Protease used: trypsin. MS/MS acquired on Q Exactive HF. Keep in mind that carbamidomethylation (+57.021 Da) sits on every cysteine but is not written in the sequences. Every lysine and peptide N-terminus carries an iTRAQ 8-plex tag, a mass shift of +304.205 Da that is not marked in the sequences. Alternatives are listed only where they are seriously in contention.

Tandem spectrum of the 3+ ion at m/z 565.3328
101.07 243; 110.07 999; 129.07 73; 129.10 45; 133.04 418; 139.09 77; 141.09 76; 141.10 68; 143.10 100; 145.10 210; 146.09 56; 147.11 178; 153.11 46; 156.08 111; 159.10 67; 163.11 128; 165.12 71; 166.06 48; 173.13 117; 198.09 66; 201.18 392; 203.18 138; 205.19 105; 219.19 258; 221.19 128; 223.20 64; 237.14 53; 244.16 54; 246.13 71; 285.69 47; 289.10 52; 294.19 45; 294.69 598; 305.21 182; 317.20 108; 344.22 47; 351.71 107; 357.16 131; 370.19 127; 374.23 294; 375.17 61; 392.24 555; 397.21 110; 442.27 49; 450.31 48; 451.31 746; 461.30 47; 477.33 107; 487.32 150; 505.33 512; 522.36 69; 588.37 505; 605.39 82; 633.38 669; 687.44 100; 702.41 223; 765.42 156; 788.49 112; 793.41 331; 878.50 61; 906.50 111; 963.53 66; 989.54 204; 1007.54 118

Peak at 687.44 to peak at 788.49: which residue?
Subtraction gives 101.05, which matches the residue mass of threonine (T) (101.05).

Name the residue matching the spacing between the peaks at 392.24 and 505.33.
Between the peaks lies a gap of 113.09, matching leucine or isoleucine (L/I), for which the residue mass is 113.08.

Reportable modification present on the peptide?
None.

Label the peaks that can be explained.
imm H = 110.07, y1+ = 451.31, b3+ = 633.38, y2++ = 294.69, b1+ = 392.24, b2+ = 505.33, y2+ = 588.37, imm C(cam) = 133.04, b4+ = 793.41, imm Q = 101.07, b6-H2O+ = 989.54, whole tag = 305.21, a4+ = 765.42, b2-H2O+ = 487.32, b6+ = 1007.54, y4+ = 788.49, b5+ = 906.50, a2+ = 477.33, y3+ = 687.44, a3+ = 605.39, int. VH = 237.14, int. QC = 289.10, y3++ = 344.22

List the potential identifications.
SIQCLTVHK
Probability: 99%

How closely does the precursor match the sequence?
From the calculated m/z, 565.3342, an error of -2.4 ppm follows.